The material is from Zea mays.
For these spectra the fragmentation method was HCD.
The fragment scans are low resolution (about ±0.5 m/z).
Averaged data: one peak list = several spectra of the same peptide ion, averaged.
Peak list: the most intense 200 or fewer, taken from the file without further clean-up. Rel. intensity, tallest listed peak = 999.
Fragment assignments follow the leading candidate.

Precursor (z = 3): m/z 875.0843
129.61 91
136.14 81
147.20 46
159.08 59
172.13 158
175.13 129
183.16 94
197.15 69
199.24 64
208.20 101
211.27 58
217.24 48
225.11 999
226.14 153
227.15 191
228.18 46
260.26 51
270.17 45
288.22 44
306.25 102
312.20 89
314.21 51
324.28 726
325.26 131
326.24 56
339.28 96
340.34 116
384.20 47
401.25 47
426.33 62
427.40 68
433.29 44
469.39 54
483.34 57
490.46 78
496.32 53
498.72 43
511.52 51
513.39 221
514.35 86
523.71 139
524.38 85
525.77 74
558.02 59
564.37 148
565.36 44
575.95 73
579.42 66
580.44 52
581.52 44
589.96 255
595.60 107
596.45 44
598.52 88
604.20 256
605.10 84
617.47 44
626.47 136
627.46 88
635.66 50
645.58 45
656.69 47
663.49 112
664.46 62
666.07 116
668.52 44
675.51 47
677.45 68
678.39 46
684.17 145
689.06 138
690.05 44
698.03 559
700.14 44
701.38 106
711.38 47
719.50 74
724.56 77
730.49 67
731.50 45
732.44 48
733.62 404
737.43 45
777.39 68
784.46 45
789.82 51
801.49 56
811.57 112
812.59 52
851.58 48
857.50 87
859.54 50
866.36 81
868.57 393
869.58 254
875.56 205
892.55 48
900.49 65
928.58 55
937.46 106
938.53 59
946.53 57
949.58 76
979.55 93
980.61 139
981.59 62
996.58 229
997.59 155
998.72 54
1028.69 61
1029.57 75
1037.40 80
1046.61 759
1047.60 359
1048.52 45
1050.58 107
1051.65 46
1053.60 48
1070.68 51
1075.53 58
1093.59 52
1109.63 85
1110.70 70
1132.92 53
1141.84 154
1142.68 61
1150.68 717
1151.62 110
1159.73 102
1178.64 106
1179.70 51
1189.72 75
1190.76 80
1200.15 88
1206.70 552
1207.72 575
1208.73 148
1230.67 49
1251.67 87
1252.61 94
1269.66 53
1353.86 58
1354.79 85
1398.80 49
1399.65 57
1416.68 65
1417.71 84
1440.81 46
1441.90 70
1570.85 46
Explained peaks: y1 at 175.13; b2 at 225.11; b3-H2O at 306.25; y2 at 312.20; b3 at 324.28; y3 at 426.33; y4-NH3 at 496.32; y4 at 513.39; y4 M+1 at 514.35; y14³⁺ at 524.38; y5 at 626.47; b6 at 663.49; b6 M+1 at 664.46; b7-H2O at 732.44; y7 at 811.57; y7 M+1 at 812.59; y8 at 868.57; y8 M+1 at 869.58; y17²⁺ at 937.46; y9-H2O at 979.55; y9 at 997.59; y9 M+1 at 998.72; b10 at 1053.60; y21-H2O²⁺ at 1141.84; y21²⁺ at 1150.68; y11-H2O at 1189.72; y22²⁺ at 1200.15; y11 at 1207.72; y11 M+1 at 1208.73; b12-H2O at 1251.67; b12 at 1269.66; y12 at 1354.79; b13 at 1416.68; y13 at 1441.90; y14 at 1570.85
Possible sequences:
- SHVPEISSTDESFPLQ[Deamidated]GNAISNHR	90%
- SHVPEISSTDESFPLQGN[Deamidated]AISNHR	5%
The peaks do not settle the modification site.
Mods: deamidation on Q16
Formula: C111H171N33O41
Monoisotopic mass: 2622.2310 Da
Share of listed intensity explained: 36%
Backbone bonds with an ion: 16 of 23
Order not fixed by the main ion series: S1-H2, P4-I6, S8-D10, P14-L15, N18-A19